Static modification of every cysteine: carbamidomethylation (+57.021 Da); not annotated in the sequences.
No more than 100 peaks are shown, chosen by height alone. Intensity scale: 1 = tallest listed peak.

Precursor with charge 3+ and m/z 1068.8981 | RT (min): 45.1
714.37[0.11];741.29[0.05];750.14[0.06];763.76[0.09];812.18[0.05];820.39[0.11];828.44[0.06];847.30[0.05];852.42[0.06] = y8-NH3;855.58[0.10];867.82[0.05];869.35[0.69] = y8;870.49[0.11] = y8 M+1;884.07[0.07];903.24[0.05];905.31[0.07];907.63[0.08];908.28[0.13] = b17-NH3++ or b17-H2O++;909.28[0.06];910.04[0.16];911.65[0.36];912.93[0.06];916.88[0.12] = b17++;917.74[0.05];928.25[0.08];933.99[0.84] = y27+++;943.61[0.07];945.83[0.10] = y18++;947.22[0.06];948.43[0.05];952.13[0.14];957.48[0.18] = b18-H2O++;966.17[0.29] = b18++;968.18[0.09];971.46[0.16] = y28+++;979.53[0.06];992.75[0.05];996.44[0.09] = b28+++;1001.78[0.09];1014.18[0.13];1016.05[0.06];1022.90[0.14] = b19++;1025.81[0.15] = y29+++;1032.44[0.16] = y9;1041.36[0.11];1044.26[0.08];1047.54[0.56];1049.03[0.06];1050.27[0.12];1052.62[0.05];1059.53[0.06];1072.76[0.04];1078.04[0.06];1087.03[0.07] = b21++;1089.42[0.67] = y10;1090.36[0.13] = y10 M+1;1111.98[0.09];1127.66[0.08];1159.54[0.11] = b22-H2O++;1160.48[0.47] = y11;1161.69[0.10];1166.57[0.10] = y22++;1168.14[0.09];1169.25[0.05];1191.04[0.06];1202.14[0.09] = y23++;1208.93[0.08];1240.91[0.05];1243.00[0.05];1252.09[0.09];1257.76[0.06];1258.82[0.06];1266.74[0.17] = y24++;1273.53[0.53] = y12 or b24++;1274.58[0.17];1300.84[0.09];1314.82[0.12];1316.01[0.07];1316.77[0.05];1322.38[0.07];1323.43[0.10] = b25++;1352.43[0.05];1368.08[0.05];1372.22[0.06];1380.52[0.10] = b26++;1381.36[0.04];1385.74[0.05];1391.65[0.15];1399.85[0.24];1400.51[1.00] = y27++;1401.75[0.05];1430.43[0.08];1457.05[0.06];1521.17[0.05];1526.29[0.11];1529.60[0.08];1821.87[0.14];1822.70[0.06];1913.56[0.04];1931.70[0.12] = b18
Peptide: EYIPAVEAGLRDAM(ox)ENGVLAGYPLVDVKAK
Reliability: 0.99
PTMs: oxidation on M14 | Theoretical neutral mass: 3203.6537 Da | Precursor mass error: +5.9 ppm | Share of listed intensity explained: 52% | Cleavages seen: 16 of 29 | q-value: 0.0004 | Protein match: Elongation factor G (fusA, A0A2T5IP98) | Position in protein: 536-565 | Observed mass: 3203.672 Da

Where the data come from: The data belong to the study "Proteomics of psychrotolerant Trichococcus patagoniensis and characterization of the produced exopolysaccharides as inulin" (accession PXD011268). Source organism: Trichococcus patagoniensis. Sample details: strain: DSM 18806T; material: cells; treatment: growth at 0 °C; extract: French press lysate, in-gel tryptic digest; fraction: gel slice b. The protease here was trypsin. Instrument: LTQ Orbitrap, CID. Fragment masses are of low resolution, good to about 0.5 m/z.